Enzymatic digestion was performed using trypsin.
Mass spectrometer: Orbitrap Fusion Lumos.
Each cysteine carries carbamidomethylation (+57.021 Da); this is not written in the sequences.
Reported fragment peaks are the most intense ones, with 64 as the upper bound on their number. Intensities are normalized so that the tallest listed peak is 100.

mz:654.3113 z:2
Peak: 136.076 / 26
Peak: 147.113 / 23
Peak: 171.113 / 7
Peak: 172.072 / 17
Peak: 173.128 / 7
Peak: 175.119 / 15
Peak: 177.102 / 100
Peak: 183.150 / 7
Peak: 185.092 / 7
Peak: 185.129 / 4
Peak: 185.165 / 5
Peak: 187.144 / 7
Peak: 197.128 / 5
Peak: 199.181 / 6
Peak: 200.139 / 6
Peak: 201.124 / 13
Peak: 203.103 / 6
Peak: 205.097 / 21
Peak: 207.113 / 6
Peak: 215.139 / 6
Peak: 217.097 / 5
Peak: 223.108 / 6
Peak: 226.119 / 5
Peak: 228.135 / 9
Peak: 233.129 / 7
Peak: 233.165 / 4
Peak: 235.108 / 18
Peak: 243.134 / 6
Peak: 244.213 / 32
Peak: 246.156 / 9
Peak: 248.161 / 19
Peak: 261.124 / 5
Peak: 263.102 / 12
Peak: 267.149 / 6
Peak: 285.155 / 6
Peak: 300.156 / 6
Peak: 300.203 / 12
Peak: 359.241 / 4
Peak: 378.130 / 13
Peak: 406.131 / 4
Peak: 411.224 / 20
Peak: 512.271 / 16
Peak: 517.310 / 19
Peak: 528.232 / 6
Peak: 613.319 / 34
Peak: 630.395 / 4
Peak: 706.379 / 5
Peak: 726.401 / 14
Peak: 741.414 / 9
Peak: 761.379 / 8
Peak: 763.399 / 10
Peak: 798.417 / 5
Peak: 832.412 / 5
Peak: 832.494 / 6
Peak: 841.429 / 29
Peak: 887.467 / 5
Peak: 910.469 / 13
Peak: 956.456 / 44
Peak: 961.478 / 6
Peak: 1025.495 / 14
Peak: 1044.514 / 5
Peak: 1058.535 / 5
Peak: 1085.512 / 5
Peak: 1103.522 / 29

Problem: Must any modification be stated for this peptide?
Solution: Negative.

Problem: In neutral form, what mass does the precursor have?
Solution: Evaluating 2 × (m/z − 1.00728) gives 1306.608 Da.

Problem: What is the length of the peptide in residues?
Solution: Number of residues: 11.

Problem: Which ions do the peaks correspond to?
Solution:
- a2, 177.102
- y8, 956.456
- y5, 613.319
- y9, 1103.522
- y7, 841.429
- Y immonium, 136.076
- y1, 147.113
- b2, 205.097
- y3, 411.224
- y2, 248.161
- internal-FD-CO, 235.108
- y4, 512.271
- y6, 726.401
- internal-FDD, 378.130
- internal-FD, 263.102
- internal-TT-H2O, 185.092
- internal-IT-CO, 187.144
- internal-IT, 215.139
- internal-TT, 203.103
- internal-IT-H2O, 197.128
- y9-H2O, 1085.512

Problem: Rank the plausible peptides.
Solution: GFFDDITTYTK
ID confidence: 99%

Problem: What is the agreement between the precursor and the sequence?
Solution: The mass error is -0.1 ppm, as the calculated m/z is 654.3113.

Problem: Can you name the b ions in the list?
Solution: b2.

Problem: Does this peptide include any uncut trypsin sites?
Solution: No, none.

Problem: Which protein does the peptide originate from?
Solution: Rab family GTPase (EHI_012030, C4LTJ7), residues 96 to 106.